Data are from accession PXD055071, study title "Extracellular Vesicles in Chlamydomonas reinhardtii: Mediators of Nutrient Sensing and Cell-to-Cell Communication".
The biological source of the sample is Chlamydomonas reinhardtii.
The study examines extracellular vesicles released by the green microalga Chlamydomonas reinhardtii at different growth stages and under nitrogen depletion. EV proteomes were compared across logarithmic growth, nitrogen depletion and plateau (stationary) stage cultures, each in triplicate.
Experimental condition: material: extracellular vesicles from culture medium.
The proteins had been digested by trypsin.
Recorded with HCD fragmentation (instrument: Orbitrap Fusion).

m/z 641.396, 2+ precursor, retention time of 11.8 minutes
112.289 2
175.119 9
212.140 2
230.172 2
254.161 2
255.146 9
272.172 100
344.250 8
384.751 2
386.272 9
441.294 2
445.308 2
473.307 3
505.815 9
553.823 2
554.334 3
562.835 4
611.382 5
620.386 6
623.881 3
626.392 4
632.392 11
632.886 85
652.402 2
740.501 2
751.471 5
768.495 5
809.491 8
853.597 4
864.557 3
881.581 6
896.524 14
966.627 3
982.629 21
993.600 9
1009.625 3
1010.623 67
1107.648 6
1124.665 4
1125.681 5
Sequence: [TMT6plex]-RSPVVIEPR, probability 99%
Modifications: a TMT 6/10/11-plex tag on the N-terminus
Monoisotopic mass: 1280.7768 Da
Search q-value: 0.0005
Neutral mass: 1280.777 Da
Order taken from the database: P3-V5
Fragment assignments:
- 175.119: y1
- 272.172: y2
- 809.491: y7
- 896.524: y8
- 386.272: b1
- 473.307: b2
- 768.495: b5
- 384.751: b5^2
- 881.581: b6
- 441.294: b6^2
- 1010.623: b7
- 505.815: b7^2
- 254.161: y2-H2O
- 255.146: y2-NH3
- 652.402: b4-NH3
- 751.471: b5-NH3
- 864.557: b6-NH3
- 993.600: b7-NH3
- 445.308: a2
- 740.501: a5
- 982.629: a7
- 632.392: parent-H2O^2
- 632.886: parent-NH3^2
- 230.172: intact tag